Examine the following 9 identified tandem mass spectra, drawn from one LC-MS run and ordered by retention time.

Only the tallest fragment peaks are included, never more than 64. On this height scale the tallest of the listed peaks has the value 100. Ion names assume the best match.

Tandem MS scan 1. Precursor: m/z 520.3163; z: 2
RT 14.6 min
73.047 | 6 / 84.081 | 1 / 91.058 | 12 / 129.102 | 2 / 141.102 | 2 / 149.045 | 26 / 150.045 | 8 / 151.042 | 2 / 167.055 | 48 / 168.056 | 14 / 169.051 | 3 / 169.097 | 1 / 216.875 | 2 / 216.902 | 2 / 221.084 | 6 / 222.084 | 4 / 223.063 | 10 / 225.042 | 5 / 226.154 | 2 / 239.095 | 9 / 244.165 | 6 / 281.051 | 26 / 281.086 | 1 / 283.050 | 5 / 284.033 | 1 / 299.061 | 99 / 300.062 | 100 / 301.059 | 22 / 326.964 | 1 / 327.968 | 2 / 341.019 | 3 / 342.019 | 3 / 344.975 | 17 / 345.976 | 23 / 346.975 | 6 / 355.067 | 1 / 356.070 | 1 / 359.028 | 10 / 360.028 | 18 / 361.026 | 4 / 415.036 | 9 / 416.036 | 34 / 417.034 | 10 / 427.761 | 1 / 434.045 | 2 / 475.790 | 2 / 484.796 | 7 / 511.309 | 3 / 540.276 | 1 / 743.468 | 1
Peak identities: 244.165 [y2] | 743.468 [y6] | 484.796 [y8^2] | 169.097 [b2] | 540.276 [b5] | 129.102 [y1-18] | 226.154 [y2-18] | 427.761 [y7-17^2] | 475.790 [y8-18^2] | 141.102 [a2] | 511.309 [prec-18^2] | 84.081 [K-17 immonium]
Top candidate: APQKDKKPK
Certainty: 0.90

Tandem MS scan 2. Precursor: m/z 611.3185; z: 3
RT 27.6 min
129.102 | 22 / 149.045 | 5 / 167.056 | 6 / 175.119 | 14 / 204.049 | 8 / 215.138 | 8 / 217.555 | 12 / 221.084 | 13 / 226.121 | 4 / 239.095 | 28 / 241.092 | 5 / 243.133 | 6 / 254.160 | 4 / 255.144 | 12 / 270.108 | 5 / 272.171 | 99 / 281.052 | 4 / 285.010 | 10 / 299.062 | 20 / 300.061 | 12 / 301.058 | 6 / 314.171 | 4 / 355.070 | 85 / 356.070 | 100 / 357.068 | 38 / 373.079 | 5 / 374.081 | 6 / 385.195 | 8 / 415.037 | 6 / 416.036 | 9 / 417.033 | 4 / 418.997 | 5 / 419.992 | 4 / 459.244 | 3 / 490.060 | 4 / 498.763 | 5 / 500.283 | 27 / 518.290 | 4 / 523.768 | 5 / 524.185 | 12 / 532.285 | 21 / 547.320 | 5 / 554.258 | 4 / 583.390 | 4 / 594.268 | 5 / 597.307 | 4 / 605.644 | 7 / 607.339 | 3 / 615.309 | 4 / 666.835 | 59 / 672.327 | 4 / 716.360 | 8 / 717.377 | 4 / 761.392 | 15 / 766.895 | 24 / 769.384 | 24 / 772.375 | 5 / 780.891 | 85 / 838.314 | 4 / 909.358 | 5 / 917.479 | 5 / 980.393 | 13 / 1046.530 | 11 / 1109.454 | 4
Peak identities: 175.119 [y1] | 272.171 [y2] | 500.283 [y4] | 615.309 [y5] | 672.327 [y6] | 769.384 [y7] | 385.195 [y7^2] | 761.392 [y14^2] | 532.285 [b10^2] | 666.835 [b13^2] | 780.891 [b15^2] | 254.160 [y2-18] | 255.144 [y2-17] | 1046.530 [b10-17] | 523.768 [b10-17^2] | 772.375 [b15-17^2] | 605.644 [prec-17^3] | 270.108 [internal PGD]
Top candidate: GPRPIREAGEPGDVEPR
Certainty: 0.99

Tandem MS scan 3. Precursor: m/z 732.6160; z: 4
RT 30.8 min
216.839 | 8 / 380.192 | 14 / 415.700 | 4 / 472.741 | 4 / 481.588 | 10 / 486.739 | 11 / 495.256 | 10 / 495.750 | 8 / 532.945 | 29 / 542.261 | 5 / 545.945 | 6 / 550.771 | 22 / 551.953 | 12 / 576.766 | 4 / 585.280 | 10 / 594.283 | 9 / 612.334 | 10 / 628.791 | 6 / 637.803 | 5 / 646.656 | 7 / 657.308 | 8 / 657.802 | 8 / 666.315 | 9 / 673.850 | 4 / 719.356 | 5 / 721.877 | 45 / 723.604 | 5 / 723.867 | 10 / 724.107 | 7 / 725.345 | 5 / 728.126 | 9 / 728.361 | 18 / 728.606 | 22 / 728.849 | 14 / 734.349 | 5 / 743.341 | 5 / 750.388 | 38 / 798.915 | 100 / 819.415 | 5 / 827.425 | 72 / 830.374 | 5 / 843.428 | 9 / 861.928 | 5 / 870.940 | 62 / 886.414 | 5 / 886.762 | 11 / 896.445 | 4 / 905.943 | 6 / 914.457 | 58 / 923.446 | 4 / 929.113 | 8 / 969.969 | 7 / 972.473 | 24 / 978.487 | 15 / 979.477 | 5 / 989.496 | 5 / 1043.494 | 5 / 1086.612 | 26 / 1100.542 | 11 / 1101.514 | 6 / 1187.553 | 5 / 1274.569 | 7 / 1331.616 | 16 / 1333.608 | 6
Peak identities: 721.877 [y12^2] | 481.588 [y12^3] | 750.388 [y13^2] | 798.915 [y14^2] | 532.945 [y14^3] | 827.425 [y15^2] | 551.953 [y15^3] | 870.940 [y16^2] | 914.457 [y17^2] | 978.487 [y18^2] | 719.356 [y20^3] | 886.414 [y24^3] | 929.113 [y25^3] | 843.428 [b8] | 972.473 [b9] | 486.739 [b9^2] | 1100.542 [b10] | 550.771 [b10^2] | 1187.553 [b11] | 594.283 [b11^2] | 637.803 [b12^2] | 1331.616 [b13] | 666.315 [b13^2] | 743.341 [b15^2] | 969.969 [b19^2] | 861.928 [y16-18^2] | 905.943 [y17-17^2] | 542.261 [b10-17^2] | 585.280 [b11-18^2] | 628.791 [b12-18^2] | 657.308 [b13-18^2] | 657.802 [b13-17^2] | 734.349 [b15-18^2] | 728.361 [prec-17^4] | 728.606 [prec-17^4 13C]
Top candidate: AAKERESAEQSSGPGPSLRPQNSTTWR
Certainty: 0.90

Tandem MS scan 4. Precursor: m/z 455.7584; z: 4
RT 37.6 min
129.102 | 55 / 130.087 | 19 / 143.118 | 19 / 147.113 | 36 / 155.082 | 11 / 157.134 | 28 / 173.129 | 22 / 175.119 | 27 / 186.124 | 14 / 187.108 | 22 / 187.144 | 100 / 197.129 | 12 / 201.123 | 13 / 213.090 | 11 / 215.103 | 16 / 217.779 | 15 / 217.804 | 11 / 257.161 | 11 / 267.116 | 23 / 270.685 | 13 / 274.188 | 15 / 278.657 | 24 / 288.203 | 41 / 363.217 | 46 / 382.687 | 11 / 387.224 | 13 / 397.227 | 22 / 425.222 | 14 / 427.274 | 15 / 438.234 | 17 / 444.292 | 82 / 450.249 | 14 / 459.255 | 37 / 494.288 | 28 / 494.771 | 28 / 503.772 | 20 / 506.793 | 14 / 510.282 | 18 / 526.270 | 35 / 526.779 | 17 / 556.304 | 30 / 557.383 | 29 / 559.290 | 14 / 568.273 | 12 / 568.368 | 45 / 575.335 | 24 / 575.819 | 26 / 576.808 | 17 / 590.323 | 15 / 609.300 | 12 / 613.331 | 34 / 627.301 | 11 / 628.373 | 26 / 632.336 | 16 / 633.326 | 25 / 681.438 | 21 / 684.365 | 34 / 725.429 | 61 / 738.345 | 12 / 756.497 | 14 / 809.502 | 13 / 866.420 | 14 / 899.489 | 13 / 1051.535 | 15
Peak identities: 175.119 [y1] | 274.188 [y2] | 444.292 [y4] | 557.383 [y5] | 494.288 [b4] | 503.772 [b9^2] | 632.336 [b11^2] | 257.161 [y2-17] | 427.274 [y4-17] | 387.224 [b7-18^2] | 494.771 [b9-18^2] | 559.290 [b10-18^2]
Top candidate: IRSHPSLQSEQIGIVR
Certainty: 0.90

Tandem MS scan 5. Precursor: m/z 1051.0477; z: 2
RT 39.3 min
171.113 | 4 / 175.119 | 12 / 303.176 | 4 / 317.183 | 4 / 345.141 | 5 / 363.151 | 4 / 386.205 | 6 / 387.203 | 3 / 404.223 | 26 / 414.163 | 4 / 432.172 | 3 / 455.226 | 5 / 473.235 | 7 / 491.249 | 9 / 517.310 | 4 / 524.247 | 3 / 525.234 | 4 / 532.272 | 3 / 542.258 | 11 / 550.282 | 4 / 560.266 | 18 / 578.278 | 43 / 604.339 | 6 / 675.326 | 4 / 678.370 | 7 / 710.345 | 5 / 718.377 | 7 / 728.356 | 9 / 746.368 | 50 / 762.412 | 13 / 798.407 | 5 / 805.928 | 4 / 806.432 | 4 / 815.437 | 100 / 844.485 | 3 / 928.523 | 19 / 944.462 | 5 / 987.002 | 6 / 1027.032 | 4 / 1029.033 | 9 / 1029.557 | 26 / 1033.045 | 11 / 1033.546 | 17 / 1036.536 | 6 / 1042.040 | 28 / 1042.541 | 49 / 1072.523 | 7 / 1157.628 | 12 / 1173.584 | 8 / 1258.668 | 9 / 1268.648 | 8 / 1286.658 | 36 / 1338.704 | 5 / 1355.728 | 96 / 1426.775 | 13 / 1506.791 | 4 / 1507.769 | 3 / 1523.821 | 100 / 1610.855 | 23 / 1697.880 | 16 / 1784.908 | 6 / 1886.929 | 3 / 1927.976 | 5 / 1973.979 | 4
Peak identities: 175.119 [y1] | 303.176 [y2] | 404.223 [y3] | 517.310 [y4] | 604.339 [y5] | 718.377 [y6] | 815.437 [y7] | 928.523 [y8] | 1029.557 [y9] | 1157.628 [y10] | 1258.668 [y11] | 1355.728 [y12] | 678.370 [y12^2] | 1426.775 [y13] | 1523.821 [y14] | 762.412 [y14^2] | 1610.855 [y15] | 805.928 [y15^2] | 1784.908 [y17] | 987.002 [y19^2] | 317.183 [b3] | 491.249 [b5] | 578.278 [b6] | 675.326 [b7] | 746.368 [b8] | 944.462 [b10] | 1072.523 [b11] | 1173.584 [b12] | 1286.658 [b13] | 1697.880 [b17] | 387.203 [y3-17] | 798.407 [y7-17] | 1338.704 [y12-17] | 1506.791 [y14-17] | 386.205 [b4-18] | 473.235 [b5-18] | 560.266 [b6-18] | 728.356 [b8-18] | 1268.648 [b13-18] | 550.282 [a6] | 1042.040 [prec-18^2] | 1042.541 [prec-17^2] | 363.151 [internal STSS] | 806.432 [y15^2 13C]
Top candidate: KSTSSSPAPTQTLPNSITQR
Certainty: 0.99

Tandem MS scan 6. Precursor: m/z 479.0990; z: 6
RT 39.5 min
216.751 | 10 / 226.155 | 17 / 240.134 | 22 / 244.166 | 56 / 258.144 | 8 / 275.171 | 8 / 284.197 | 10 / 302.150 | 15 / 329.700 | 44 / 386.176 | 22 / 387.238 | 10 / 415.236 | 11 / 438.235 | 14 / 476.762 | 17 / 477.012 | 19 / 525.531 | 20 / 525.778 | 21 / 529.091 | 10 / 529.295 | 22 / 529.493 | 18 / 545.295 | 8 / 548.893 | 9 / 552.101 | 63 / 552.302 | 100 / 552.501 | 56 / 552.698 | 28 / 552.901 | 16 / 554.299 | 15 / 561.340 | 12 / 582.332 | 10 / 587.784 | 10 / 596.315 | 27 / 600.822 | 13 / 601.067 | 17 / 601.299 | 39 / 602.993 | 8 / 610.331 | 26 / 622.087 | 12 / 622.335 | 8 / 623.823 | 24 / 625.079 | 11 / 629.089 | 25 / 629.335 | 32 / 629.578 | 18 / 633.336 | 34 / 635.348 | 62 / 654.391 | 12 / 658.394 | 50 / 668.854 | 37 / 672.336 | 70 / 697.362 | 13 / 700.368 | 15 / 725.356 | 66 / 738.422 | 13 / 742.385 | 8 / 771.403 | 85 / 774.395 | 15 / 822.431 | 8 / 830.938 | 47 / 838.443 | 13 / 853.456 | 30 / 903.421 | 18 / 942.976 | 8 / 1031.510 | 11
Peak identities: 244.166 [y2] | 561.340 [y5] | 658.394 [y6] | 329.700 [y6^2] | 602.993 [y15^3] | 635.348 [y16^3] | 596.315 [b5] | 838.443 [b7] | 226.155 [y2-18]
Top candidate: IDNRPLEKPYIREEDKSKPGFLPK
Certainty: 0.90
Apparently also in the isolation window: ALVAYYQK/2 at m/z 478.27, with 275.171 [y2] | 284.197 [b3] | 438.235 [y3] | 601.299 [y4] | 672.336 [y5] | 771.403 [y6]

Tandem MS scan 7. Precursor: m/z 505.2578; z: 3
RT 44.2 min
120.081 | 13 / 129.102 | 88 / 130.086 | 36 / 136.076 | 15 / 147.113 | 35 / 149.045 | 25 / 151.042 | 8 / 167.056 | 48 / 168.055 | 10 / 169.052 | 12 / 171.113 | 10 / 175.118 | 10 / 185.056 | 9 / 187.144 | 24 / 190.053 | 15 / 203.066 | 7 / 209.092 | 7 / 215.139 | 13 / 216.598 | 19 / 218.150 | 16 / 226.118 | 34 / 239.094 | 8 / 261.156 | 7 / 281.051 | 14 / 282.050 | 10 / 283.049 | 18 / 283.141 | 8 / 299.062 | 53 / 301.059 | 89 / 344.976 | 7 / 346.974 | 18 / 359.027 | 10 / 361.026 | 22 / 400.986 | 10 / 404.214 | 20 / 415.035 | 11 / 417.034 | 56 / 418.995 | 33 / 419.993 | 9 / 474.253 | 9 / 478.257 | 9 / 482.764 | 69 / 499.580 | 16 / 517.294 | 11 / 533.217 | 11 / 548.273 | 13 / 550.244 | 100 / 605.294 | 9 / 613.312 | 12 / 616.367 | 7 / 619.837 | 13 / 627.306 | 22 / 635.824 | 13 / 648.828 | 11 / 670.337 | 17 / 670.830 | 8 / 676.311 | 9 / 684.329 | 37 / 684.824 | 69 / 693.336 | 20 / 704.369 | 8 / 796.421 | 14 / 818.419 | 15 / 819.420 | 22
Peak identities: 147.113 [y1] | 261.156 [y2] | 482.764 [y8^2] | 550.244 [b4] | 548.273 [b8^2] | 627.306 [b10^2] | 684.329 [b11^2] | 129.102 [y1-18] | 130.086 [y1-17] | 474.253 [y8-17^2] | 605.294 [y10-17^2] | 533.217 [b4-17] | 499.580 [prec-17^3] | 120.081 [F immonium]
Top candidate: RMFDERIFTGNK
Certainty: 0.90

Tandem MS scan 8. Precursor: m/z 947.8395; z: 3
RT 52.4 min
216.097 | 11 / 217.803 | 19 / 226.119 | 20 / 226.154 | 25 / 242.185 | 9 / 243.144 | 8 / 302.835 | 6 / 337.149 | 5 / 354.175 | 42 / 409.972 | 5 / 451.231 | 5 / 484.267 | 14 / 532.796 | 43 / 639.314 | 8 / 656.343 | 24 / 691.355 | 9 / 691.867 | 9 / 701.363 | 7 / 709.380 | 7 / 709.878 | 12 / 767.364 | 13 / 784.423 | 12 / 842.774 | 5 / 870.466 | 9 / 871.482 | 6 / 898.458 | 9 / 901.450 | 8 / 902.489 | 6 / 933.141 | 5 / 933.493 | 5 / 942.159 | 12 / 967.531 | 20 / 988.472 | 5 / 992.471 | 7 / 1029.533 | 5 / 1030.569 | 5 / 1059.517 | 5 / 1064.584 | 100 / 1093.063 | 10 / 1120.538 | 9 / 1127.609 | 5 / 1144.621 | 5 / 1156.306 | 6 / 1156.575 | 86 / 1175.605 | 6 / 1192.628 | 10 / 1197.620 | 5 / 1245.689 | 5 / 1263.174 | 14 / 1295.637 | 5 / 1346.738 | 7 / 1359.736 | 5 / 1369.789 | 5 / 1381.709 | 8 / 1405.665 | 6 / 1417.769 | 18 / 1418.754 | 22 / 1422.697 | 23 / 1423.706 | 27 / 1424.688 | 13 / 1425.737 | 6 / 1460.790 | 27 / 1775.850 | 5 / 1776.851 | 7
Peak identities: 901.450 [y8] | 451.231 [y8^2] | 988.472 [y9] | 1059.517 [y10] | 1156.575 [y11] | 1381.709 [y13] | 691.355 [y13^2] | 1029.533 [y20^2] | 1263.174 [y24^2] | 216.097 [b2] | 784.423 [b7] | 1245.689 [b12] | 1346.738 [b13] | 1460.790 [b14] | 942.159 [prec-17^3]
Top candidate: NTTPLTRPPPGLTNPKPASPWSSTAPR
Certainty: 0.90

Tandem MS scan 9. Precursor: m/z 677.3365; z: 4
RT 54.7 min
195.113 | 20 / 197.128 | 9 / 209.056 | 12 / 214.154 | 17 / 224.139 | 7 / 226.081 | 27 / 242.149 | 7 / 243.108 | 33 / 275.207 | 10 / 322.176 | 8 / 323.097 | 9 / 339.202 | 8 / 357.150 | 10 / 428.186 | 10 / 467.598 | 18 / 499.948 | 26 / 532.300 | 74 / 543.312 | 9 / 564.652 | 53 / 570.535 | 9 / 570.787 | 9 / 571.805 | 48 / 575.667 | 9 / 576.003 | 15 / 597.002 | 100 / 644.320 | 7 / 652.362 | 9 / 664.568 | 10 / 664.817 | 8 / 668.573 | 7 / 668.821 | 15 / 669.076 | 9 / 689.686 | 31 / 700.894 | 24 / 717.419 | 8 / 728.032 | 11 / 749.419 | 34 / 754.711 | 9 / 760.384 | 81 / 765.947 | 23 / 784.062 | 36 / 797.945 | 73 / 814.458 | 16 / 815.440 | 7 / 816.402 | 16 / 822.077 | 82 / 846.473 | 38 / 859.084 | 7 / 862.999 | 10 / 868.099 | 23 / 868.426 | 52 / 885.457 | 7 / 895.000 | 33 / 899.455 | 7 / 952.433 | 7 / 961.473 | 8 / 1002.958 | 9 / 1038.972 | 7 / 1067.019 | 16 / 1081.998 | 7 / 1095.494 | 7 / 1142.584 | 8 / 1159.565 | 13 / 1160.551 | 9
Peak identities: 275.207 [y2] | 689.686 [y17^3] | 728.032 [y18^3] | 760.384 [y19^3] | 784.062 [y20^3] | 822.077 [y21^3] | 243.108 [b2] | 357.150 [b3] | 428.186 [b4] | 226.081 [b2-17]
Top candidate: NQNAPDNRPEENFFSRLDSSLKK
Certainty: 0.90

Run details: The sample analysed here came from Mus musculus. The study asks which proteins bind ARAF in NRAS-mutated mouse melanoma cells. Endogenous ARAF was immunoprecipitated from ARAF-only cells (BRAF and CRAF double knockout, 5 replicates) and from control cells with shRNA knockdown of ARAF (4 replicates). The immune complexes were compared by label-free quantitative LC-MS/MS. NP40 lysis; anti-ARAF immunoprecipitation with protein-A magnetic beads; on-bead trypsin/LysC digestion; C18 StageTip desalting; nanoLC on a 50 cm C18 column; Q Exactive HF-X, data-dependent top-20 HCD, label-free. Peptides were produced with trypsin as the protease. The peptide ions were fragmented by HCD; the mass spectrometer was Q Exactive HF-X.